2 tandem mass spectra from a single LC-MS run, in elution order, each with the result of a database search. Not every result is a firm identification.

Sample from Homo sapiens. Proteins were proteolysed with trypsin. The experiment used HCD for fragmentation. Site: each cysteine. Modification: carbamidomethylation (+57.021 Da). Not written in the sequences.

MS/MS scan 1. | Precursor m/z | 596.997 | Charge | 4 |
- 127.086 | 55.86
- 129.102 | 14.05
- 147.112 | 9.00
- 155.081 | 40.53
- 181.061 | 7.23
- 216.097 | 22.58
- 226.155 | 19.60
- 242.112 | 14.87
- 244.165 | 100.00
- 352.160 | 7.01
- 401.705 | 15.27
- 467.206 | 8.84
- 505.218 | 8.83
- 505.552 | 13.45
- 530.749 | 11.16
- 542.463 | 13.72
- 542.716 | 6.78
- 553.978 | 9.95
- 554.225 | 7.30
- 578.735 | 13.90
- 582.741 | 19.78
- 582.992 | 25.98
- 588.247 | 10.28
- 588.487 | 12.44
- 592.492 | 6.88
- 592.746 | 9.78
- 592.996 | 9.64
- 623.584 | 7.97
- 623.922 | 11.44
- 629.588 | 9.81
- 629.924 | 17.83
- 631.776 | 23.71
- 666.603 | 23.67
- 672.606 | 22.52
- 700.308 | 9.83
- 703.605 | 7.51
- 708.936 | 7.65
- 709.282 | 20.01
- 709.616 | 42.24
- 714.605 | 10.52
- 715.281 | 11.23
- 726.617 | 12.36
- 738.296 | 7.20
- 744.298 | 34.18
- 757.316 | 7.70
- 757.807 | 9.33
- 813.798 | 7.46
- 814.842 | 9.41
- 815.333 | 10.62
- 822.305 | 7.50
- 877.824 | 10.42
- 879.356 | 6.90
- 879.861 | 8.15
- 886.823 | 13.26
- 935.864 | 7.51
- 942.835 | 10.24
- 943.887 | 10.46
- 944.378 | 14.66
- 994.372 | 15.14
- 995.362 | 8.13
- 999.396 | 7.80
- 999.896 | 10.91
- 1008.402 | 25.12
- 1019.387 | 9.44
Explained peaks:
147.112,y1
244.165,y2
401.705,y7 2+
530.749,y9 2+
631.776,y11 2+
700.308,y12 2+
467.206,y12 3+
757.316,y13 2+
505.218,y13 3+
814.842,y14 2+
879.356,y15 2+
943.887,y16 2+
629.588,y16 3+
1008.402,y17 2+
672.606,y17 3+
715.281,y18 3+
744.298,y19 3+
582.741,y20 4+
155.081,b2
242.112,b3
714.605,b19 3+
129.102,y1-H2O
226.155,y2-H2O
999.396,y17-H2O 2+
999.896,y17-NH3 2+
352.160,b4-H2O
127.086,a2
592.492,precursor-H2O 4+
592.746,precursor-NH3 4+
216.097,SQ internal
505.552,y13 3+ 13C
582.992,y20 4+ 13C
592.996,precursor-NH3 4+ 13C
629.924,y16 3+ 13C
879.861,y15 2+ 13C
Candidates, best first:
- GPSQEEEDNHSDEEDRASEPK: 0.99
Precursor neutral mass: 2383.959 Da
Order not shown by the fragments: S11-D12, D15-E19

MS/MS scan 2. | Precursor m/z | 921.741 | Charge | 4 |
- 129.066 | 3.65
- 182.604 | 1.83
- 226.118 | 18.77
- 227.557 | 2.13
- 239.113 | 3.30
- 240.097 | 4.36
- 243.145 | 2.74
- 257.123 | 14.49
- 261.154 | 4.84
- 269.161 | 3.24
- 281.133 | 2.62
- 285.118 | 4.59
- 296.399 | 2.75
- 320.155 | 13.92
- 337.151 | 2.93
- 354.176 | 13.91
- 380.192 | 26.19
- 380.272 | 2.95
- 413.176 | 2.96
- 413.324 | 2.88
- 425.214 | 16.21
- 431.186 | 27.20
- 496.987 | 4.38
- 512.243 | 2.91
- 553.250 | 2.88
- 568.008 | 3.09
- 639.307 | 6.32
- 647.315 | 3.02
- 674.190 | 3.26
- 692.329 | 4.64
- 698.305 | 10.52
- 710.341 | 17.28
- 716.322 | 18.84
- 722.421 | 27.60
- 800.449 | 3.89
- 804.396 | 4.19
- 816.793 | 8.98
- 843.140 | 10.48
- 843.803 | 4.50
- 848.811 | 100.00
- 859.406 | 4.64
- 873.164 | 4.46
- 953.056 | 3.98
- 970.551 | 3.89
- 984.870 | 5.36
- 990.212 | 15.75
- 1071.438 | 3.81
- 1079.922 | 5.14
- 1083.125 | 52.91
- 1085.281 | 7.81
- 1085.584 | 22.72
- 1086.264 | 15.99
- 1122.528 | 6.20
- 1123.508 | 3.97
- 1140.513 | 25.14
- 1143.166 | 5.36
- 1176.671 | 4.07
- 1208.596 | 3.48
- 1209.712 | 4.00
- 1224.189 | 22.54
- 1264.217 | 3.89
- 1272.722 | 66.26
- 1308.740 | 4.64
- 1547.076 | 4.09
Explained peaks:
261.154,y2
970.551,y17 2+
1083.125,y19 2+
722.421,y19 3+
1224.189,y22 2+
1272.722,y23 2+
848.811,y23 3+
990.212,y27 3+
1085.281,y30 3+
431.186,b4
716.322,b7
1140.513,b11
243.145,y2-H2O
1264.217,y23-NH3 2+
285.118,b3-H2O
413.176,b4-H2O
698.305,b7-H2O
1122.528,b11-H2O
1123.508,b11-NH3
226.118,QP internal
257.123,QQ internal
354.176,QQP internal
380.192,PPGQ internal
425.214,PQQA internal
512.243,PQQGT internal
639.307,PSTPQQ internal
Candidates, best first:
- SSQQPSTPQQAPPGQPQQGTFVAHKEIKLTLLNK: 0.60
- anything else: 0.40
Precursor neutral mass: 3682.935 Da